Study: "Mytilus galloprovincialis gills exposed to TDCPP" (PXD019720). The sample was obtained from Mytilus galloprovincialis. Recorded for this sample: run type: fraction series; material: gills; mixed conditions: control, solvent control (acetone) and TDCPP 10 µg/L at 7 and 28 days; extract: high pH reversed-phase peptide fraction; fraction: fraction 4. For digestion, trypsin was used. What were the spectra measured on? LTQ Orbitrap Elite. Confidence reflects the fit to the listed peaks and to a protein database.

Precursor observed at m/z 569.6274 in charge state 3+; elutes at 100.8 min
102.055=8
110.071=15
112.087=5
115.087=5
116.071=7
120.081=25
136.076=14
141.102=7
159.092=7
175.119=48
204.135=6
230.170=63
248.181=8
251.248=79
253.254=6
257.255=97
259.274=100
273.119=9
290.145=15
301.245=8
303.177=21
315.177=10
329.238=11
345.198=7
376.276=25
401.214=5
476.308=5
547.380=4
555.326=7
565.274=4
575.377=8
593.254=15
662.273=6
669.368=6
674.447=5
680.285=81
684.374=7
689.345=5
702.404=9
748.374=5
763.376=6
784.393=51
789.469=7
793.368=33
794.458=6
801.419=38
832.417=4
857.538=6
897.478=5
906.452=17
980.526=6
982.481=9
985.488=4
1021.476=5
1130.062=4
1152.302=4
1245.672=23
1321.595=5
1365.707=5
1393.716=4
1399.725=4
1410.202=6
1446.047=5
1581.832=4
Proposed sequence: (+229.16)-RWNDIISSSEDR (confident, 99%)
Modifications: a TMT 6/10/11-plex tag on the N-terminus
Precursor mass error: +1.0 ppm
Bonds covered: 8 of 11
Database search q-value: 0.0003
Protein match: Nesprin-1 (MGAL_10B092269, A0A8B6GHV0)
Residues: 1651-1662
Taxon: Mytilus galloprovincialis
Neutral mass: 1705.860 Da
Fragment annotation: 175.12: y1, 290.15: y2, 593.25: y5, 680.29: y6, 793.37: y7, 906.45: y8, 1021.48: y9, 1321.60: y11, 801.42: b4, 401.21: b4++, 273.12: y2-NH3, 662.27: y6-H2O, 555.33: b2-NH3, 669.37: b3-NH3, 784.39: b4-NH3, 897.48: b5-NH3, 1399.73: b10-H2O, 102.06: E immonium, 112.09: R-NH3 immonium, 159.09: W immonium, 230.17: cleaved tag